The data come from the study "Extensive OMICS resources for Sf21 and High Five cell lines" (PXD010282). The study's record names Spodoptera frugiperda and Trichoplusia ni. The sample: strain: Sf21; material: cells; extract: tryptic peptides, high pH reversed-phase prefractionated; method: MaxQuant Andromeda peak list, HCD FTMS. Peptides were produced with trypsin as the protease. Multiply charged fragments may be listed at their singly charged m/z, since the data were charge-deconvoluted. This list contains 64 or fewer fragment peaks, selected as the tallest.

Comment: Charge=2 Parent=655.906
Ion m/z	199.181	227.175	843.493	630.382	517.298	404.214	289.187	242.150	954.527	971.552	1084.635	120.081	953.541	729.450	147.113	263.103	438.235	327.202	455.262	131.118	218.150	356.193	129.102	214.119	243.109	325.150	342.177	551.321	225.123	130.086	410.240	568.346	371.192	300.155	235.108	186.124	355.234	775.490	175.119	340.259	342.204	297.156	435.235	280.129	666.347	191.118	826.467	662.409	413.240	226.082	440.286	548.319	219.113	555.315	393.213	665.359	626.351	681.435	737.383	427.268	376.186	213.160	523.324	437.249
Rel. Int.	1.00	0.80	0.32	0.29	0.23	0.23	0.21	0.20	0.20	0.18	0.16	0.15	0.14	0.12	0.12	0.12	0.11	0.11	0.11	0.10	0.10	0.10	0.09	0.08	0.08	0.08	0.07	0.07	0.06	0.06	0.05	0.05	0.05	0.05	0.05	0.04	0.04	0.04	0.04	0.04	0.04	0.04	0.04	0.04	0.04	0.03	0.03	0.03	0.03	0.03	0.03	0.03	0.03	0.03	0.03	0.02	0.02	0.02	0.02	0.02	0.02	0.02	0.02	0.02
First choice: LLIQNVLLDAAK, 99%
Elemental formula: C60H107N15O17 | Calculated monoisotopic mass: 1309.7969 Da | Protein match: Large ribosomal subunit protein bL17m (LOC118267451, A0A9R0D214) | Organism: Spodoptera frugiperda | Precursor neutral mass: 1309.797 Da | Order not shown by the fragments: none
Fragment ions: 147.11 -> y1 +K; 218.15 -> y2 +A; 289.19 -> y3 +A; 404.21 -> y4 +D; 517.30 -> y5 +L; 630.38 -> y6 +L; 729.45 -> y7 +V; 843.49 -> y8 +N; 971.55 -> y9 +Q; 1084.64 -> y10 +I; 227.18 -> b2 +LL; 340.26 -> b3 +I; 681.44 -> b6 +QNV; 129.10 -> y1-H2O; 130.09 -> y1-NH3; 826.47 -> y8-NH3; 953.54 -> y9-H2O; 954.53 -> y9-NH3; 199.18 -> a2; 186.12 -> int. NV-CO; 213.16 -> int. VL; 214.12 -> int. NV; 242.15 -> int. IQ; 243.11 -> int. QN; 300.16 -> int. LDA; 327.20 -> int. NVL; 342.18 -> int. QNV; 342.20 -> int. LLD; 355.23 -> int. LIQ; 356.19 -> int. IQN; 371.19 -> int. LDAA; 413.24 -> int. LLDA; 440.29 -> int. NVLL; 455.26 -> int. IQNV